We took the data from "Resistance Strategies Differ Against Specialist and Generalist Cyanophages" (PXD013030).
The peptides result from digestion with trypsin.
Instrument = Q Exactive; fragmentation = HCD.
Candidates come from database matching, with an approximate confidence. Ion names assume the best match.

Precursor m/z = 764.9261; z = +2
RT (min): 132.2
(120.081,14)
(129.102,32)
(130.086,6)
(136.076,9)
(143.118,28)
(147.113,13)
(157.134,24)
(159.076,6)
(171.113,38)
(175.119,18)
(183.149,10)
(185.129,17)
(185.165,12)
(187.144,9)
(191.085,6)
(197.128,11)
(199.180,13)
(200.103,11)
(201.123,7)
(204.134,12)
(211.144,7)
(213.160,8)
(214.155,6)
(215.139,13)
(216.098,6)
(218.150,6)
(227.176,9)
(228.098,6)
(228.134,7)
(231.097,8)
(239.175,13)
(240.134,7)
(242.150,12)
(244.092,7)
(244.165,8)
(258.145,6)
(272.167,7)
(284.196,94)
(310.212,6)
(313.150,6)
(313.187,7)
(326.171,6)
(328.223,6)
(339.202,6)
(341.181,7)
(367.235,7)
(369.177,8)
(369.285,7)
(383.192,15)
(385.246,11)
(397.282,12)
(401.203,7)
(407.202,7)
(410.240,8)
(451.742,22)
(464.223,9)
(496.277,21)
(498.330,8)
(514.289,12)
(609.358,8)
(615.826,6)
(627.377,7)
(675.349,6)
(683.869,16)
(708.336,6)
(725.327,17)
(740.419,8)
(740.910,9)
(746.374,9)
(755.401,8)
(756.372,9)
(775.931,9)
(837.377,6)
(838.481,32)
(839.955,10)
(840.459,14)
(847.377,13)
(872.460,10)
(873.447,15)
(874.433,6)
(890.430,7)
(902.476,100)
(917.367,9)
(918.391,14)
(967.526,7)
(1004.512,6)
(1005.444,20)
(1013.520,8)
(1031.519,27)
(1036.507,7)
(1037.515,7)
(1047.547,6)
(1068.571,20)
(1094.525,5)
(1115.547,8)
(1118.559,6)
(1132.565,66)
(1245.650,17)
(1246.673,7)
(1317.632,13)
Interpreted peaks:
147.113,y1
218.150,y2
902.476,y8
451.742,y8^2
1031.519,y9
1132.565,y10
1245.650,y11
171.113,b2
284.196,b3
397.282,b4
498.330,b5
627.377,b6
129.102,y1-H2O
130.086,y1-NH3
201.123,y2-NH3
838.481,y8-CH4SO
967.526,y9-CH4SO
1068.571,y10-CH4SO
1115.547,y10-NH3
609.358,b6-H2O
143.118,a2
369.285,a4
310.212,LIT-H2O internal
313.187,QLA internal
328.223,LIT internal
Peptide matches:
  GILITEPAM(ox)QQLAK, probability 99%
Modifications: oxidation on M9
Chemical formula: C67H117N17O21S
Monoisotopic mass: 1527.8331 Da
Precursor error: +3.0 ppm